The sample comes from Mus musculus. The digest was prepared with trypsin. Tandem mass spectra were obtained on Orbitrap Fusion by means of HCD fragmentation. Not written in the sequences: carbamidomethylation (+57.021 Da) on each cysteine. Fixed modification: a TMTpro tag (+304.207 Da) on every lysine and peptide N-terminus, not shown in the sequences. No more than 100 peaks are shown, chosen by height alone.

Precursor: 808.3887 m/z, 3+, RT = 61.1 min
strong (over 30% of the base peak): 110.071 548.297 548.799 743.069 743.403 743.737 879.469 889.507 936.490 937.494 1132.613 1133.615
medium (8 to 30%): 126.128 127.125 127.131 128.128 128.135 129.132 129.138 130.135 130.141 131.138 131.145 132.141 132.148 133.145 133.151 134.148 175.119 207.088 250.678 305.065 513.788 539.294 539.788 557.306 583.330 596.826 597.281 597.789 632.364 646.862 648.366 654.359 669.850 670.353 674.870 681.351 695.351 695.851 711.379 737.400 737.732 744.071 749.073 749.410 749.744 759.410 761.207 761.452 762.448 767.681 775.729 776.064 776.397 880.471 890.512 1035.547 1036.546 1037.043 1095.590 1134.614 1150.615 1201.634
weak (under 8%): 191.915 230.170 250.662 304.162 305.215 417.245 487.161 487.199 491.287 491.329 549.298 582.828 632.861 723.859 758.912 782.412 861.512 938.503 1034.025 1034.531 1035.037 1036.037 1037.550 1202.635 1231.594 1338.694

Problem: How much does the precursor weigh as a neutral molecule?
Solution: 2422.144 Da, the result of (m/z minus 1.00728) times 3.

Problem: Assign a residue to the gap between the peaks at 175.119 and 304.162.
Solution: The step is 129.043; glutamate (E) has residue mass 129.043 and matches it.

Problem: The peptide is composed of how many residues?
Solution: 20 residues long.

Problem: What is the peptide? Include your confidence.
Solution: GQGTLQHS(+79.97)PVGPAGPAS(+79.97)IER
ID confidence: very strong

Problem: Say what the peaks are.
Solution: 548.297 [b8-H3PO4++], 889.507 [b6], 936.490 [y10-H3PO4], 110.071 [imm. H], 1132.613 [y12-H3PO4], 1133.615 [y12-H3PO4 iso1], 548.799 [b8-H3PO4++ iso1], 879.469 [y9-H3PO4], 937.494 [y10-H3PO4 iso1], 761.452 [b5], 648.366 [b4], 131.145 [reporter ion], 175.119 [y1], 130.141 [reporter ion], 128.135 [reporter ion], 133.145 [reporter ion], 128.128 [reporter ion], 890.512 [b6 iso1], 132.141 [reporter ion], 132.148 [reporter ion], 127.125 [reporter ion], 131.138 [reporter ion], 711.379 [y7-H3PO4], 775.729 [p-H3PO4+++], 129.138 [reporter ion], 513.788 [b7++], 134.148 [reporter ion], 126.128 [reporter ion], 880.471 [y9-H3PO4 iso1], 129.132 [reporter ion], 133.151 [reporter ion], 130.135 [reporter ion], 597.281 [b8++], 127.131 [reporter ion], 1036.546 [y11-H3PO4 iso1], 1035.547 [y11-H3PO4], 654.359 [y6-H3PO4], 759.410 [b13-H3PO4++ iso1], 776.397 [p-H3PO4+++ iso2], 776.064 [p-H3PO4+++ iso1], 557.306 [y5-H3PO4], 596.826 [b9-H3PO4++], 1095.590 [b8-H3PO4], 305.065 [internal-HS(+79.97)], 695.351 [b10++], 1134.614 [y12-H3PO4 iso2], 695.851 [b10++ iso1], 674.870 [b11-H3PO4++], 762.448 [b5 iso1], 304.162 [y2], 417.245 [y3], 782.412 [y8-H3PO4], 938.503 [y10-H3PO4 iso2], 723.859 [b11++], 305.215 [cleaved tag], 1037.550 [y11-H3PO4 iso2], 549.298 [b8-H3PO4++ iso2], 758.912 [b13-H3PO4++], 861.512 [a6]

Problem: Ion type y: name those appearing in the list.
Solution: y1, y2 and y3.

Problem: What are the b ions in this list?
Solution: b4, b5, b6, b7, b8, b10 and b11.

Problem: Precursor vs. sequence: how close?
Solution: The mass error is +3.1 ppm, as the calculated m/z is 808.3862.